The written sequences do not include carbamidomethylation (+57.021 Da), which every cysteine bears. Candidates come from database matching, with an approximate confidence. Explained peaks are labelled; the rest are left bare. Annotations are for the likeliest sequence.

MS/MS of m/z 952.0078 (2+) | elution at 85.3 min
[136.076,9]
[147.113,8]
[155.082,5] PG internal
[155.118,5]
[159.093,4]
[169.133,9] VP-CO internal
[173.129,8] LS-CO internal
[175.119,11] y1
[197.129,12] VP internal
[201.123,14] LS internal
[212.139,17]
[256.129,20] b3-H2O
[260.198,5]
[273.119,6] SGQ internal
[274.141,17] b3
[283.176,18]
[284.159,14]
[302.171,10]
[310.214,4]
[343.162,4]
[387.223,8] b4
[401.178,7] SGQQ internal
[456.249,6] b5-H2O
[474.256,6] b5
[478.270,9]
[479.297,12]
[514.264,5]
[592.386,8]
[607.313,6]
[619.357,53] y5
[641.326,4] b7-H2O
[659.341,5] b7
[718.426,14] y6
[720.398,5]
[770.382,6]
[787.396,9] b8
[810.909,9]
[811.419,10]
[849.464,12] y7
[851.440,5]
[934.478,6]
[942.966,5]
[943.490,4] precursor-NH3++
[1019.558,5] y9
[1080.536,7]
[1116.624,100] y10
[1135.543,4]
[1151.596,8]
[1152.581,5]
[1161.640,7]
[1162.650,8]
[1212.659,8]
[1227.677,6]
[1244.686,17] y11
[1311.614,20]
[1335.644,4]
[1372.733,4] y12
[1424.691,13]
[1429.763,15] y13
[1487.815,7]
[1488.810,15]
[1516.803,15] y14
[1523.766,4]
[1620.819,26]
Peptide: SSVLSGQQPGLMVPFSLR (very strong, 99%)
Calculated monoisotopic mass: 1902.0033 Da | Mass error: -1.2 ppm | Share of listed intensity explained: 54% | Bond coverage: 11 of 17 | Observed mass: 1902.001 Da | Order taken from the database: S1-V3, G10-L11, P14-L17

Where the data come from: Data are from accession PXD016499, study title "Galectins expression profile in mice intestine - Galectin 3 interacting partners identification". Derived from Mus musculus. Sample conditions: strain: C57BL/6; material: jejunum enterocytes. Proteolysis: trypsin. The spectra were recorded with HCD fragmentation.